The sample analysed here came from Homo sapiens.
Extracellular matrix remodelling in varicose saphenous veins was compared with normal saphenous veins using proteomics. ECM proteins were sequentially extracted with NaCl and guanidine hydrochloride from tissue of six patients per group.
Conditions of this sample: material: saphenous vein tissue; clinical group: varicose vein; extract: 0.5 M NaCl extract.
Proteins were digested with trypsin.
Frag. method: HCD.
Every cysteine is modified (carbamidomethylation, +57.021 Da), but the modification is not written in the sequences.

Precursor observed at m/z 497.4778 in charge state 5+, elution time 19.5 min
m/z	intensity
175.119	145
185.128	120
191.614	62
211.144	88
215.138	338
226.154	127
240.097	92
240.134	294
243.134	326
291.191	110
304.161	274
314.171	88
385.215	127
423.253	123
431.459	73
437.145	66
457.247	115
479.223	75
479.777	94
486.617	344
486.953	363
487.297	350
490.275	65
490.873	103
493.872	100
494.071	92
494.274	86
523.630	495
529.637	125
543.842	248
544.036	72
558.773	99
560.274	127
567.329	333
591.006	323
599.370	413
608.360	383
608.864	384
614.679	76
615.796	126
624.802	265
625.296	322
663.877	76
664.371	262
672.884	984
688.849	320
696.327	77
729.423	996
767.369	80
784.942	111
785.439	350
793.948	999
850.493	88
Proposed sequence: QKQQEAALELEELKKKREER
Conf.: 99%
Modifications: none | Theoretical neutral mass: 2482.3503 Da | Intensity explained: 76% | Cleavages seen: 13 of 19 | Protein: Caldesmon (CALD1, Q05682) | Protein positions: 556-575 | Species: Homo sapiens
Peak annotations: 175.119 y1+ | 185.128 AL internal | 215.138 LE-CO internal | 240.134 b2-NH3+ | 243.134 LE internal | 304.161 y2+ | 314.171 ALE internal | 385.215 b3+ | 423.253 y6++ | 486.617 y11+++ | 486.953 y11+++ isotope | 487.297 y7++ | 493.872 precursor-H2O^5 | 494.071 precursor-NH3^5 | 494.274 precursor-NH3^5 isotope | 529.637 y12+++ | 543.842 y8++ | 567.329 y13+++ | 591.006 y14+++ | 608.360 y9++ | 608.864 y9++ isotope | 614.679 y15+++ | 625.296 b5-NH3+ | 663.877 y10-H2O++ | 664.371 y10-NH3++ | 672.884 y10++ | 696.327 b6-NH3+ | 729.423 y11++ | 767.369 b7-NH3+ | 784.942 y12-H2O++ | 785.439 y12-NH3++ | 793.948 y12++ | 850.493 y13++